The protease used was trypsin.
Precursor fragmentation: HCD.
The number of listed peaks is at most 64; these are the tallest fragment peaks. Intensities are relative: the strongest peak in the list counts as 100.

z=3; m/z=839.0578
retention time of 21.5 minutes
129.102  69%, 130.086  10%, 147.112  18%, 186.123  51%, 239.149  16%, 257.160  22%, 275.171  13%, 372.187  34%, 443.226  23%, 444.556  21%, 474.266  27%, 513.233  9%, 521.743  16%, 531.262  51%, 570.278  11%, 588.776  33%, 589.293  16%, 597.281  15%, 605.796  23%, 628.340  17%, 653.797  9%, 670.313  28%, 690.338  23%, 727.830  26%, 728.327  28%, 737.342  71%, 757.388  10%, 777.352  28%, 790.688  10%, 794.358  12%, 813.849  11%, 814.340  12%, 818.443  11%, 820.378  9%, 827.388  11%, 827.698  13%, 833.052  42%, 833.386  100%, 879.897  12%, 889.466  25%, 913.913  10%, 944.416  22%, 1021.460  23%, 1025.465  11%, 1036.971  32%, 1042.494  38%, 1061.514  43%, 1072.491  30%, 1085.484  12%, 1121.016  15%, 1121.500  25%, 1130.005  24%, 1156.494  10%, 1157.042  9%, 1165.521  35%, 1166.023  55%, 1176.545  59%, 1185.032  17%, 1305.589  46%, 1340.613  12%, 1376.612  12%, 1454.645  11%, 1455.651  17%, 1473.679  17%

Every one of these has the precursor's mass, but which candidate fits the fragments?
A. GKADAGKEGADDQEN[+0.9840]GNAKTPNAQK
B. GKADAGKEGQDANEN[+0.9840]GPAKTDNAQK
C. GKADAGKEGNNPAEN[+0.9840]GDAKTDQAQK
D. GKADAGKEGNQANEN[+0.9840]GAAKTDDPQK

C fits best.

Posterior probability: 99%
Peaks accounted for:
y1-H2O: 129.102
y1-NH3: 130.086
y1: 147.112
b2: 186.123
b3-H2O: 239.149
b3: 257.160
y2: 275.171
b4: 372.187
b5: 443.226
y4: 474.266
b11-NH3 2+: 513.233
b11 2+: 521.743
y10 2+: 531.262
b12 2+: 570.278
y11 2+: 588.776
y5: 589.293
b13-NH3 2+: 597.281
b13 2+: 605.796
b7: 628.340
b14 2+: 670.313
y6: 690.338
b15 2+: 727.830
y14-H2O 2+: 728.327
y14 2+: 737.342
b8: 757.388
y23 3+: 777.352
y15 2+: 794.358
b17 2+: 813.849
y7: 818.443
parent-H2O 3+: 833.052
parent-NH3 3+: 833.386
y17 2+: 879.897
y8: 889.466
y18 2+: 944.416
b21 2+: 1021.460
b11-NH3: 1025.465
y20 2+: 1036.971
b11: 1042.494
y10: 1061.514
y21 2+: 1072.491
b22 2+: 1085.484
b23 2+: 1121.016
y22-NH3 2+: 1121.500
y22 2+: 1130.005
y23 2+: 1165.521
y23 2+ M+1: 1166.023
y11: 1176.545
b24 2+: 1185.032
y12: 1305.589
y13: 1376.612
b15: 1454.645
y14-H2O: 1455.651
y14: 1473.679